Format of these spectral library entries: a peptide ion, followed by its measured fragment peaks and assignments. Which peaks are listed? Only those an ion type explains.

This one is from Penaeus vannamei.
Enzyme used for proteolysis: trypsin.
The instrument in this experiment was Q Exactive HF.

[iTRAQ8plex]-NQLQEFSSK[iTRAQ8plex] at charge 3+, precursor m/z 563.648
peak_mz 101.0713 intensity 236 ion imm(Q)
peak_mz 102.0553 intensity 135 ion imm(E)
peak_mz 419.2519 intensity 356 ion b1
peak_mz 451.3151 intensity 1000 ion y1
peak_mz 538.3477 intensity 383 ion y2
peak_mz 547.3126 intensity 787 ion b2
peak_mz 625.3806 intensity 424 ion y3
peak_mz 660.3957 intensity 364 ion b3
peak_mz 772.4512 intensity 195 ion y4
peak_mz 788.4567 intensity 193 ion b4
peak_mz 917.4984 intensity 229 ion b5
Probability correct: 99%

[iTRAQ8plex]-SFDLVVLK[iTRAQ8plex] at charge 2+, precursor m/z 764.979
peak_mz 392.2413 intensity 265 ion b1
peak_mz 451.3153 intensity 1000 ion y1
peak_mz 564.4016 intensity 398 ion y2
peak_mz 654.3380 intensity 680 ion b3
peak_mz 663.4681 intensity 237 ion y3
peak_mz 767.4227 intensity 415 ion b4
peak_mz 866.4931 intensity 533 ion b5
peak_mz 965.5605 intensity 446 ion b6
peak_mz 1078.6455 intensity 173 ion b7
Probability correct: 99%

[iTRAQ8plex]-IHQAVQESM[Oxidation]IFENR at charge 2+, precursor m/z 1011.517
peak_mz 110.0714 intensity 280 ion imm(H)
peak_mz 175.1191 intensity 188 ion y1
peak_mz 289.1612 intensity 230 ion y2
peak_mz 390.2974 intensity 172 ion a1
peak_mz 418.2929 intensity 1000 ion b1
peak_mz 527.3566 intensity 130 ion a2
peak_mz 555.3527 intensity 261 ion b2
peak_mz 683.4131 intensity 200 ion b3
peak_mz 754.4529 intensity 135 ion b4
peak_mz 853.5253 intensity 125 ion b5
peak_mz 979.5223 intensity 920 ion parent-CH4SO^2+
peak_mz 1105.5255 intensity 99 ion y9-CH4SO
peak_mz 1204.5912 intensity 120 ion y10-CH4SO
peak_mz 1275.6271 intensity 238 ion y11-CH4SO
peak_mz 1403.6855 intensity 168 ion y12-CH4SO
peak_mz 1540.7531 intensity 363 ion y13-CH4SO
Probability correct: 99%

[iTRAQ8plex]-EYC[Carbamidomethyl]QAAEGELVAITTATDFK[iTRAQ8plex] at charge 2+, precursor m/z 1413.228
peak_mz 434.2527 intensity 966 ion b1
peak_mz 451.3156 intensity 700 ion y1
peak_mz 569.3208 intensity 139 ion a2
peak_mz 598.3864 intensity 1000 ion y2
peak_mz 713.4128 intensity 196 ion y3
peak_mz 757.3486 intensity 256 ion b3
peak_mz 814.4619 intensity 243 ion y4
peak_mz 928.4487 intensity 110 ion a5
peak_mz 956.4396 intensity 506 ion b5
peak_mz 986.5456 intensity 176 ion y6
peak_mz 1027.4801 intensity 428 ion b6
peak_mz 1087.5923 intensity 384 ion y7
peak_mz 1156.5227 intensity 468 ion b7
peak_mz 1200.6802 intensity 148 ion y8
peak_mz 1213.5475 intensity 105 ion b8
peak_mz 1271.7153 intensity 283 ion y9
peak_mz 1342.5858 intensity 392 ion b9
peak_mz 1370.7856 intensity 90 ion y10
peak_mz 1455.6731 intensity 300 ion b10
peak_mz 1554.7435 intensity 330 ion b11
peak_mz 1625.7776 intensity 235 ion b12
peak_mz 1669.9274 intensity 95 ion y13
peak_mz 1738.8650 intensity 130 ion b13
Probability correct: 99%